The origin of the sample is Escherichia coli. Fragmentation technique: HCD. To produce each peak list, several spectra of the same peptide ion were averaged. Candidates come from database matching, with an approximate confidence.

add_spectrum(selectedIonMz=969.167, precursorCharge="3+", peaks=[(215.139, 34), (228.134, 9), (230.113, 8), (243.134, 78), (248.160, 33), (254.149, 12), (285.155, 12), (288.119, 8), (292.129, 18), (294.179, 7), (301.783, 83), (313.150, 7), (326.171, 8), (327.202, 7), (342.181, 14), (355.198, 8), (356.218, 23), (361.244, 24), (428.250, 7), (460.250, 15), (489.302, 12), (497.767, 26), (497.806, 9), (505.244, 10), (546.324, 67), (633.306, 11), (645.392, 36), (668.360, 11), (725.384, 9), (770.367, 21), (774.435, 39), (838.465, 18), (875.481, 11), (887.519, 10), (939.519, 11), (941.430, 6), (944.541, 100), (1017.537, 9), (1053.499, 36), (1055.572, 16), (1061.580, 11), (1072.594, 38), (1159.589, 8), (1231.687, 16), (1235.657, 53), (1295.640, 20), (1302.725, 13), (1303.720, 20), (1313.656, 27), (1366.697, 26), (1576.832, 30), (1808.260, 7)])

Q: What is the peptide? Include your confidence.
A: LELPSGAGLTADSTPLM[Oxidation]YQGLEVGQLTK
Estimated confidence: 98%

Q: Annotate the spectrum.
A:
215.139 a_2
243.134 b_2
248.160 y_2
285.155 int(VGQ)
288.119 int(TAD)
292.129 int(YQ)
313.150 int(PSGA)
355.198 int(LPSG)
356.218 b_3
361.244 y_3
489.302 y_4
546.324 y_5
645.392 y_6
668.360 b_7
725.384 b_8
774.435 y_7
838.465 b_9
887.519 y_8
939.519 b_10
944.541 y_9
1055.572 y_10-NH3
1072.594 y_10
1235.657 y_11
1295.640 b_14-H2O
1313.656 b_14

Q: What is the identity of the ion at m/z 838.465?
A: For m/z 838.465, the assignment is b_9: the first 9 residues (LELPSGAGL), charge 1+.